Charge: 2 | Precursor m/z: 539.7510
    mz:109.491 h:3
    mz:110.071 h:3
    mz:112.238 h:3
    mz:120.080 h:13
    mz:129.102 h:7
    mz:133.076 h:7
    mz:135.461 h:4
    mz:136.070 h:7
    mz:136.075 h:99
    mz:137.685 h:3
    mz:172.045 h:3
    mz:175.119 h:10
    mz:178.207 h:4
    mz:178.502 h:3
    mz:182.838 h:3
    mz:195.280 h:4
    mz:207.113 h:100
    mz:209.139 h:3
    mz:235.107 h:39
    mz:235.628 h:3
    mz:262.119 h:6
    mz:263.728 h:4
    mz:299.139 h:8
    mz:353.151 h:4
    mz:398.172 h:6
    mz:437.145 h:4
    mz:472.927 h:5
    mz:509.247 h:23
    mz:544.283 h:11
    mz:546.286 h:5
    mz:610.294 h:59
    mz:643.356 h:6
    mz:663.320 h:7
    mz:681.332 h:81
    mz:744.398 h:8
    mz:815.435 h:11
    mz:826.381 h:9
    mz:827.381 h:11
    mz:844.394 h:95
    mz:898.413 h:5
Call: AYYATGNYR (confidence 99%)
Calculated monoisotopic mass: 1077.4880 Da
Explained intensity: 77%
Backbone bonds with an ion: 5 of 8
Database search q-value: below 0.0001
Protein's organism: Flavobacterium johnsoniae
Observed mass: 1077.487 Da
Ions assigned: 207.113 is a2; 136.075 is immonium Y; 844.394 is y7; 681.332 is y6; 610.294 is y5; 235.107 is b2; 509.247 is y4; 175.119 is y1; 826.381 is y7-H2O; 663.320 is y6-H2O; 398.172 is b3
Apparently also in the isolation window: FNATVANSPR [z=2] - 262.119 is b2; 544.283 is y5; 643.356 is y6; 744.398 is y7; 815.435 is y8

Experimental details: Sample source (organism): Flavobacterium johnsoniae UW101. The sample: strain: UW101; extract: SDS-PAGE gel bands, trypsin digest. Protein cleavage by trypsin. Analysis was carried out on Orbitrap Fusion Lumos.